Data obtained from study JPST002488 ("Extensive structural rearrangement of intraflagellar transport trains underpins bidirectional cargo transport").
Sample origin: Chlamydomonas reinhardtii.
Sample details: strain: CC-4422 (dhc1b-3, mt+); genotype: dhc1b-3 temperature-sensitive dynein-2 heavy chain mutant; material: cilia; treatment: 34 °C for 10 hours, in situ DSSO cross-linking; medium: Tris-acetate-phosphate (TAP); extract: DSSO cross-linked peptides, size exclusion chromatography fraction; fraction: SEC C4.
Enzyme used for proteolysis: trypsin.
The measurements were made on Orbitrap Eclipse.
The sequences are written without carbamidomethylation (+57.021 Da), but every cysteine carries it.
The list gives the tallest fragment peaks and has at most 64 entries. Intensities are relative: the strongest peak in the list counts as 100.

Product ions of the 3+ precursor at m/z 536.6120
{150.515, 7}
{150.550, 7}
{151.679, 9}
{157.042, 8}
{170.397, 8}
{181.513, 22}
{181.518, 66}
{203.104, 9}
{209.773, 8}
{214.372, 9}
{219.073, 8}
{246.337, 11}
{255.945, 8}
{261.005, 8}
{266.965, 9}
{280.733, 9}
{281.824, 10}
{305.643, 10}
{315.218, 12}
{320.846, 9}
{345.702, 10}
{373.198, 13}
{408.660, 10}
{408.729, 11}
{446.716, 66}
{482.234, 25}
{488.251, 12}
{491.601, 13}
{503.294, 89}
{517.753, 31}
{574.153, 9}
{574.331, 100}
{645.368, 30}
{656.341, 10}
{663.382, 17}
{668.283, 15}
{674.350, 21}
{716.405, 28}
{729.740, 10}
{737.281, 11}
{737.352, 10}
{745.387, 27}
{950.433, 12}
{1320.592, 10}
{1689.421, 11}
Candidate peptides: {"APTFASVAM[Oxidation]AAAGGTLR": "probable"}
Modified residues: oxidation on M9; Formula: C69H114N20O22S; Theoretical neutral mass: 1606.8137 Da; Precursor error: +0.3 ppm; Explained intensity: 37%; Bonds covered: 7 of 16; Observed mass: 1606.814 Da; Order taken from the database: A1-A5, S6-V7, G13-R17
Identified fragments:
m/z 488.251: b5
m/z 503.294: y5
m/z 574.331: y6
m/z 645.368: y7
m/z 656.341: b7-H2O
m/z 674.350: b7
m/z 716.405: y8
m/z 745.387: b8